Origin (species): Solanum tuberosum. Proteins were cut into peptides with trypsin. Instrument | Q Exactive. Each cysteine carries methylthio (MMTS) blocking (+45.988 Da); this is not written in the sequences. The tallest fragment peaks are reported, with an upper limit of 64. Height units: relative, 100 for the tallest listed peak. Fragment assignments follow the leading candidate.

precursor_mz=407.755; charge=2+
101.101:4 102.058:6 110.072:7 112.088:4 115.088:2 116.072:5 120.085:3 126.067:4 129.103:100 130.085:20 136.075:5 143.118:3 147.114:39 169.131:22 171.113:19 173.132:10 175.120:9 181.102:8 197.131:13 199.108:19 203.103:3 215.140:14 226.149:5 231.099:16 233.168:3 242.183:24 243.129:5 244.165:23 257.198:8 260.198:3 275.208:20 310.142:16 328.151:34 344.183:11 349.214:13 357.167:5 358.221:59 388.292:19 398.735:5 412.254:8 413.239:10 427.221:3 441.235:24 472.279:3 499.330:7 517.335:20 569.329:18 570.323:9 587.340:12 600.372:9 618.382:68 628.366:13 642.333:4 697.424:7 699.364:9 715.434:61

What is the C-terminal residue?
Lysine, written K.

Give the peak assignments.
| m/z | ion |
|---|---|
| 147.11 | y1 |
| 275.21 | y2 |
| 388.29 | y3 |
| 517.34 | y4 |
| 618.38 | y5 |
| 715.43 | y6 |
| 358.22 | y6^2 |
| 197.13 | b2 |
| 427.22 | b4 |
| 129.10 | y1-H2O |
| 130.09 | y1-NH3 |
| 257.20 | y2-H2O |
| 499.33 | y4-H2O |
| 600.37 | y5-H2O |
| 697.42 | y6-H2O |
| 349.21 | y6-H2O^2 |
| 169.13 | a2 |
| 171.11 | internal-PT-CO |
| 199.11 | internal-PT |
| 203.10 | internal-TE-CO |
| 231.10 | internal-TE |
| 310.14 | internal-PTE-H2O |
| 328.15 | internal-PTE |
| 344.18 | internal-TEL |
| 441.24 | internal-PTEL |
| 472.28 | internal-TELK |
| 569.33 | internal-PTELK |

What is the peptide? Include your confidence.
VPTELKK [99%]

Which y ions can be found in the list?
y1, y2, y3, y4, y5 and y6.

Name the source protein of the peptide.
HTH cro/C1-type domain-containing protein (KY290_032199, A0ABQ7UBG3), residues 77 to 83; number of other genes with the same peptide: 2.